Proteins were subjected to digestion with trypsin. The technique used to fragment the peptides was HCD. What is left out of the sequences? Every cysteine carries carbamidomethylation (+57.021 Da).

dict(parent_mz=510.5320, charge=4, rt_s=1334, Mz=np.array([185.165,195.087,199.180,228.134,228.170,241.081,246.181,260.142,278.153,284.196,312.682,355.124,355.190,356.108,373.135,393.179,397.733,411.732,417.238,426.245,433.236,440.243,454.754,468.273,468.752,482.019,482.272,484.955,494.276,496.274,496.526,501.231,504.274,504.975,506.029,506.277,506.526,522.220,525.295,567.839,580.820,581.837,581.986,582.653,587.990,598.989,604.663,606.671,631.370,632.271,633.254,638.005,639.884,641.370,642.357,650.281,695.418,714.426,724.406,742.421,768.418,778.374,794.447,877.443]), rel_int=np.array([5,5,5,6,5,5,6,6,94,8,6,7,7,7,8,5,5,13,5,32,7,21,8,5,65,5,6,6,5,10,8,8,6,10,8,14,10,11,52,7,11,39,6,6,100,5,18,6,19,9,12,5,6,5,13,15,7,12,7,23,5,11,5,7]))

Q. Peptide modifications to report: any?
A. The answer is no.

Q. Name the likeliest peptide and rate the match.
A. GGIVRTGTHGLLVKQEDMK
Certainty: 0.99
Could also be: none

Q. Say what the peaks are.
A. 278.153: y2 +MK, 393.179: y3 +D, 522.220: y4 +E, 650.281: y5 +Q, 778.374: y6 +K, 877.443: y7 +V, 580.820: y10++ +GLL, 433.236: y11+++ +H, 604.663: y16+++, 642.357: y17+++ +I, 482.019: y17++++, 496.274: y18++++ +G, 228.134: b3 +GGI, 641.370: b7, 742.421: b8 +T, 440.243: b9++ +H, 468.752: b10++ +G, 525.295: b11++ +L, 581.837: b12++ +L, 631.370: b13++ +V, 695.418: b14++ +K, 587.990: b17+++ +QED, 260.142: y2-H2O, 632.271: y5-H2O, 633.254: y5-NH3, 724.406: b8-H2O, 714.426: a8, 506.029: precursor-H2O++++, 506.277: precursor-NH3++++, 195.087: HG internal, 228.170: VK internal, 284.196: GLL internal, 355.124: QED-H2O internal, 373.135: QED internal, 501.231: KQED internal, 482.272: y17++++ M+1, 496.526: y18++++ M+1, 506.526: precursor-NH3++++ M+1